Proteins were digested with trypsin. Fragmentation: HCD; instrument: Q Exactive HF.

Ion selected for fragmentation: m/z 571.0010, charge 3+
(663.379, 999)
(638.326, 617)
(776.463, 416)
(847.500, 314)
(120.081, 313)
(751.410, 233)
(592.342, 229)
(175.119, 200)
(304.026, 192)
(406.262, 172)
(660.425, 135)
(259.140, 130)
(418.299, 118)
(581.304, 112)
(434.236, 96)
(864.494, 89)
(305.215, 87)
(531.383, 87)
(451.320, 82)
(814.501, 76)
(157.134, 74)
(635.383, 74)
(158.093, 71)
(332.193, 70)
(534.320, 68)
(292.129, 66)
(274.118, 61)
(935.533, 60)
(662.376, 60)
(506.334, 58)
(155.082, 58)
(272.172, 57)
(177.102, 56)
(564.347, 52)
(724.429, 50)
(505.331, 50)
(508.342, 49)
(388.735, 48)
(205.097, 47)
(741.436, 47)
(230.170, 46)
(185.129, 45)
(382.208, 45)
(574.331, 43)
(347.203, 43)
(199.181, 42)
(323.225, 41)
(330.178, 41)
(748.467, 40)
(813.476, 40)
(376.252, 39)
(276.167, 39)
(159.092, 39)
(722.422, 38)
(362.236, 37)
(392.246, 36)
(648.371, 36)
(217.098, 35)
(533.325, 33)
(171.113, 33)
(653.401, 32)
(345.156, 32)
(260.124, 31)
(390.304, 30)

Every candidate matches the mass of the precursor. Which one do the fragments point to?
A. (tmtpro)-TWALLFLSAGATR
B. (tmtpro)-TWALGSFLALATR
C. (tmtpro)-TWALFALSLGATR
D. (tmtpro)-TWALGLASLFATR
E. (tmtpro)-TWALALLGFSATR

Best fit: E

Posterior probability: 99%
Peak assignments: 120.08 -> imm F, 157.13 -> internal-AL-CO, 158.09 -> y1-NH3, 159.09 -> imm W, 171.11 -> internal-LG, 175.12 -> y1, 177.10 -> internal-GF-CO, 185.13 -> internal-AL, 205.10 -> internal-GF, 259.14 -> y2-NH3, 260.12 -> internal-SAT, 274.12 -> internal-GFS-H2O, 276.17 -> y2, 292.13 -> internal-GFS, 305.22 -> cleaved tag, 330.18 -> y3-NH3, 347.20 -> y3, 406.26 -> b1, 434.24 -> y4, 564.35 -> a2, 574.33 -> b2-H2O, 581.30 -> y5, 592.34 -> b2, 635.38 -> a3, 638.33 -> y6, 663.38 -> b3, 748.47 -> a4, 751.41 -> y7, 776.46 -> b4, 847.50 -> b5, 864.49 -> y8, 935.53 -> y9